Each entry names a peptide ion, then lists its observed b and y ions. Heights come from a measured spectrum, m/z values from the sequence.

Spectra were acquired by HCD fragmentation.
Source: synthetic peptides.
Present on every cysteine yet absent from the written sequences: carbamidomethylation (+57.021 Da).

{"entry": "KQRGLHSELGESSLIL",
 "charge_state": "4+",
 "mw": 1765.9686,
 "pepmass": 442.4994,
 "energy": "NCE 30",
 "mz": [132.102, 705.360, 618.328, 761.902, 661.844, 553.807, 245.186, 412.555, 525.296, 468.754, 720.426, 936.501, 369.540, 441.565, 470.283, 583.367, 470.576],
 "intensity": [999, 916, 513, 375, 361, 264, 222, 208, 208, 83, 42, 42, 28, 28, 28, 28, 14],
 "assignment": ["y1", "b13++", "b11++", "b14++", "b12++", "b10++", "y2", "b11+++", "b9++", "b8++", "b6", "b8", "b10+++", "b12+++", "b4", "b5", "b13+++"]}

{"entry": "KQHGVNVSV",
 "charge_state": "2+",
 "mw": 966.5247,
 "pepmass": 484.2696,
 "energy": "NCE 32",
 "mz": [205.118, 332.680, 664.353, 382.214, 763.421, 118.086, 425.730, 550.310, 394.220, 850.453, 257.161, 451.241, 711.378, 275.658, 304.187],
 "intensity": [999, 749, 739, 569, 460, 320, 260, 260, 220, 120, 70, 60, 50, 40, 40],
 "assignment": ["y2", "b6++", "b6", "b7++", "b7", "y1", "b8++", "b5", "b3", "b8", "b2", "b4", "y7", "b5++", "y3"]}

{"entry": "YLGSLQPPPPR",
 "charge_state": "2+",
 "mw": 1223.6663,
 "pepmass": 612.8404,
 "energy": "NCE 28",
 "mz": [563.330, 948.526, 691.389, 277.155, 662.351, 466.277, 804.473, 421.208, 369.224, 534.292, 334.176, 891.505, 282.169, 272.172, 759.404, 856.456, 1061.610],
 "intensity": [999, 360, 200, 120, 110, 80, 80, 60, 50, 50, 40, 40, 30, 10, 10, 10, 10],
 "assignment": ["y5", "y9", "y6", "b2", "b6", "y4", "y7", "b4", "y3", "b5", "b3", "y8", "y5++", "y2", "b7", "b8", "y10"]}

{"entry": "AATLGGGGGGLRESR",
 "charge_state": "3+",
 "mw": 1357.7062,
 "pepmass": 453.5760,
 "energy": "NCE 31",
 "mz": [501.757, 558.299, 473.247, 608.823, 262.151, 244.129, 143.081, 175.119, 444.736, 644.342],
 "intensity": [999, 240, 140, 140, 90, 70, 50, 20, 20, 20],
 "assignment": ["y11++", "y12++", "y10++", "y13++", "y2", "b3", "b2", "y1", "y9++", "y14++"]}

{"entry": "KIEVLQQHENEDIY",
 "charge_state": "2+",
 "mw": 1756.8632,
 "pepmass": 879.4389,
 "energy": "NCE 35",
 "mz": [732.360, 242.186, 371.229, 610.325, 470.297, 553.304, 583.381, 674.846, 839.499, 182.081, 488.782, 919.379, 976.557, 295.165, 711.440, 1105.600, 1463.713],
 "intensity": [999, 295, 272, 272, 250, 250, 227, 204, 204, 159, 159, 114, 114, 91, 91, 91, 91],
 "assignment": ["b12++", "b2", "b3", "b10++", "b4", "b9++", "b5", "b11++", "b7", "y1", "b8++", "y7", "b8", "y2", "b6", "b9", "b12"]}

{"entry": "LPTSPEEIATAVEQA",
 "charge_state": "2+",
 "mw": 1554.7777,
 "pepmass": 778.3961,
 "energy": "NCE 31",
 "mz": [218.114, 1110.568, 754.362, 867.446, 938.483, 347.156, 1209.636, 1039.531, 1338.679, 399.224, 446.225, 312.192, 618.309, 625.319, 211.144, 517.262, 689.346],
 "intensity": [999, 802, 703, 478, 408, 352, 338, 239, 169, 98, 84, 70, 70, 70, 56, 56, 42],
 "assignment": ["y2", "b11", "b7", "b8", "b9", "y3", "b12", "b10", "b13", "b4", "y4", "b3", "y6", "b6", "b2", "y5", "y7"]}